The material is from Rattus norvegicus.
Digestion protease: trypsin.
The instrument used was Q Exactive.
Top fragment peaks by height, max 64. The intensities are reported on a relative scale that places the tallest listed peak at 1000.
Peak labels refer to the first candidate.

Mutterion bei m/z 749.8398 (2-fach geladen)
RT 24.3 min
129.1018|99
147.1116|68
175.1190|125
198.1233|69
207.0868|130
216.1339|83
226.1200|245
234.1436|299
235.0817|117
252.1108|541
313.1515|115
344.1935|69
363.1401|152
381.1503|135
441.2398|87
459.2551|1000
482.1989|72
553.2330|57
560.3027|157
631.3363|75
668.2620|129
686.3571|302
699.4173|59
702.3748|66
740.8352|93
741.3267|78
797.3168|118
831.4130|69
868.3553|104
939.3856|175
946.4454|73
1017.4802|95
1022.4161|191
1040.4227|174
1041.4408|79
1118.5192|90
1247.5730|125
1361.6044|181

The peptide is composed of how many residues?
Residue count: 14.

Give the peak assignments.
{"y1": 147.1116, "y2": 234.1436, "y4": 459.2551, "y5": 560.3027, "y6": 631.3363, "y7": 702.3748, "y8": 831.4130, "y9": 946.4454, "y10": 1017.4802, "y11": 1118.5192, "y12": 1247.5730, "y13": 1361.6044, "b2": 252.1108, "b3": 381.1503, "b4": 482.1989, "b5": 553.2330, "b6": 668.2620, "b7": 797.3168, "b9": 939.3856, "b10": 1040.4227, "y1-H2O": 129.1018, "y2-H2O": 216.1339, "y3-H2O": 344.1935, "y4-H2O": 441.2398, "b2-NH3": 235.0817, "b3-H2O": 363.1401, "b10-H2O": 1022.4161, "parent-H2O++": 740.8352, "parent-NH3++": 741.3267, "internal PQ-CO": 198.1233, "internal PQ": 226.1200, "internal PQS": 313.1515}

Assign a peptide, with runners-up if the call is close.
HNETADEAATPQSK - confident

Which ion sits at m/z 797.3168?
The identity of the m/z 797.3168 peak is b7: the first 7 residues (HNETADE), charge 1+.